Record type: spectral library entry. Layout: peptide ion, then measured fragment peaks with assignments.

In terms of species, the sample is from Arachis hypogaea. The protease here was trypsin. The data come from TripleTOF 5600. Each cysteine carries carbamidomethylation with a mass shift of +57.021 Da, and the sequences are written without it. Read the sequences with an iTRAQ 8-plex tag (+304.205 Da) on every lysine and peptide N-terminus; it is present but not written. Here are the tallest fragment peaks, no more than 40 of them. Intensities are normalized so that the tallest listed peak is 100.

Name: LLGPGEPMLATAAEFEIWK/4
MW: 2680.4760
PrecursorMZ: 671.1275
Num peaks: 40
132.081 12
141.098 18
143.101 20
145.099 22
147.107 9
153.104 13
155.082 18 int GP
159.090 38 imm(W)
170.059 9
173.090 11
201.086 11 int AE
201.109 14
201.182 40
203.185 13
219.195 32
221.193 10
226.118 9
229.101 24 int PM
249.124 11
277.122 17
284.126 23 int PGE
305.211 30 intact tag
341.145 11 int GPGE
342.187 22 int PML
390.297 11 a1
418.297 100 b1
451.315 68 y1
496.264 11
531.381 59 b2
588.402 68 b3
637.390 44 y2
637.417 30
742.452 10
742.483 10 b5
750.479 15 y3
843.531 10
871.514 82 b6
871.553 25
1099.592 16
1099.627 24 b8
Confidence: 99%

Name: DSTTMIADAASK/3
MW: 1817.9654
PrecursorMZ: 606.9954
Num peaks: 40
104.053 13 imm(M)
143.101 11
145.107 11
147.109 9
159.079 16 int AS
159.101 8
175.122 8
187.073 13 int AD
201.184 46
203.184 12
217.140 7
219.193 29
221.196 10
258.109 8 int ADA
305.213 13 intact tag
420.240 46 b1
451.317 32 y1
507.273 15 b2
538.352 56 y2
590.313 19 b3-H2O
609.391 36 y3
647.322 8
665.335 13
665.362 12
673.343 11
680.438 8 y4
681.379 7 a4
691.356 81 b4-H2O
691.360 12 y11-H2O 2+
691.391 11
709.372 88 b4
710.353 12
795.453 10 y5
812.416 12 a5
822.398 9 b5-H2O
822.404 21
840.414 100 b5
866.483 8 y6
908.480 7
953.489 13 b6
Confidence: 99%

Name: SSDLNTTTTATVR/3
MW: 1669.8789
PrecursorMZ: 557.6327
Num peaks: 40
110.069 58
130.093 14
136.074 22
138.033 16
139.085 16
141.093 17
143.095 18
145.094 16
147.105 28
157.096 15
159.102 22
160.088 18
163.097 18
163.110 28
175.118 37 y1
185.087 16
201.183 100
203.182 25
219.188 62
219.203 13
221.190 20
305.211 32 intact tag
305.222 16
323.221 54
374.238 14
376.244 16
377.149 15
392.241 24 b1
404.268 27
446.269 19 y4
451.321 34
547.325 30 y5
594.291 39
594.314 42 b3
648.359 35 y6
648.394 16
821.423 17 b5
850.465 19 y8
1114.626 13
1114.728 14
Confidence: 99%